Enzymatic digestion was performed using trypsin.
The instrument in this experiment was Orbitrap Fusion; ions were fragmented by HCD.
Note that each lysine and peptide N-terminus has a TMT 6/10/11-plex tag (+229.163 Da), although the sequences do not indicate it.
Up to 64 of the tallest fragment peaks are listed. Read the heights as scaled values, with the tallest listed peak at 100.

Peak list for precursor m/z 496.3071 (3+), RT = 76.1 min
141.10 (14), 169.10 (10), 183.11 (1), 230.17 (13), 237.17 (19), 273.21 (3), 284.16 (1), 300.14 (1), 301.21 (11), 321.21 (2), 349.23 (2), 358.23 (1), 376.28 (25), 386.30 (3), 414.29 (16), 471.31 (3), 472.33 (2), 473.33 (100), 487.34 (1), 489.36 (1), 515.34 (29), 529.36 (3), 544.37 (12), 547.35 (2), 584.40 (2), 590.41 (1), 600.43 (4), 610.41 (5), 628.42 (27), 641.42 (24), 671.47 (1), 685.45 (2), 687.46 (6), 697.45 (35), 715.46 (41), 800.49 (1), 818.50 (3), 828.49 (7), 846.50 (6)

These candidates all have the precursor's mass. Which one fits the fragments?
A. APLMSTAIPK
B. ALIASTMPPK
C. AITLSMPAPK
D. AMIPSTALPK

The answer is AITLSMPAPK, option C.

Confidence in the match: 99%
Fragment matches: {"y2": 473.33, "b5": 715.46, "b5-H2O": 697.45, "b3": 515.34, "b4": 628.42, "y1": 376.28, "y4": 641.42, "y2++": 237.17, "b2": 414.29, "int PA-CO": 141.10, "whole tag": 230.17, "y3": 544.37, "b1": 301.21, "int PA": 169.10, "b6-H2O": 828.49, "b6": 846.50, "a5": 687.46, "b4-H2O": 610.41, "a4": 600.43, "a2": 386.30, "a1": 273.21, "a6": 818.50, "y4++": 321.21, "a3": 487.34, "int MPA": 300.14}